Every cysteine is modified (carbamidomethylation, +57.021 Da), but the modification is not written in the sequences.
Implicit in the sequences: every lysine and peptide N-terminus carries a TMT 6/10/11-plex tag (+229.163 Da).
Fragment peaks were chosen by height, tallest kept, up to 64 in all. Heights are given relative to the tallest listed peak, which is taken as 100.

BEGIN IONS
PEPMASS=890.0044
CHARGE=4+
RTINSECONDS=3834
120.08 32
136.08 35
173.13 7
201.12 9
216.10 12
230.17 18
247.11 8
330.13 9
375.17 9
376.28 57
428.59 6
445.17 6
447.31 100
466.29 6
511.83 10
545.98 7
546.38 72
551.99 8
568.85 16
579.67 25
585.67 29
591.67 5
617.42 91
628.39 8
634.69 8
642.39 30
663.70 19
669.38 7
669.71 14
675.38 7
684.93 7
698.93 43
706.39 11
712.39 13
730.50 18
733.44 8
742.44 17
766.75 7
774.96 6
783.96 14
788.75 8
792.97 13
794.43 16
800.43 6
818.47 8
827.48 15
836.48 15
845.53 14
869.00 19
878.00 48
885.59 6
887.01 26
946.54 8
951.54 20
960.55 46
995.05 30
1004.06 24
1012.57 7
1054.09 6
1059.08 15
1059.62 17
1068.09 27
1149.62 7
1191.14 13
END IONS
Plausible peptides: {"GKQIHNFISTSTFSQYTVVDDIAVAK": 0.99}
Modified residues: only the fixed ones; Chemical formula: C153[13C]12H261N36[15N]3O47; Precursor mass error: +9.5 ppm; Explained intensity: 81%; Bond coverage: 21 of 25; Species: Mus musculus
Annotation: imm(F) = 120.08, imm(Y) = 136.08, int(IS-CO) = 173.13, int(IS) = 201.12, int(SQ) = 216.10, intact tag = 230.17, int(VDD) = 330.13, y1 = 376.28, b7+++ = 428.59, y2 = 447.31, b8+++ = 466.29, b5++ = 511.83, y3 = 546.38, b6++ = 568.85, b12+++ = 591.67, y4 = 617.42, b7++ = 642.39, b14+++ = 669.71, b8++ = 698.93, b15+++ = 712.39, y5 = 730.50, b9-H2O++ = 733.44, b9++ = 742.44, b16+++ = 766.75, b10-H2O++ = 783.96, b10++ = 792.97, b17+++ = 800.43, b11-H2O++ = 827.48, b11++ = 836.48, y6 = 845.53, b12-H2O++ = 878.00, b4 = 885.59, b12++ = 887.01, b13-H2O++ = 951.54, y7 = 960.55, b14-H2O++ = 995.05, b14++ = 1004.06, b15-H2O++ = 1059.08, y8 = 1059.62, b15++ = 1068.09, b16++ = 1149.62, b17-H2O++ = 1191.14

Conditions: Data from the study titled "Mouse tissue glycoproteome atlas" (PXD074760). Derived from Mus musculus. The sample: strain: C57BL/6N; material: small intestine; extract: glycopeptide enriched (ZIC-HILIC); sex: 5 male and 5 female mice plus pooled reference in one TMT set. Digestion enzyme: trypsin. Fragmentation: HCD; instrument: Orbitrap Exploris 240.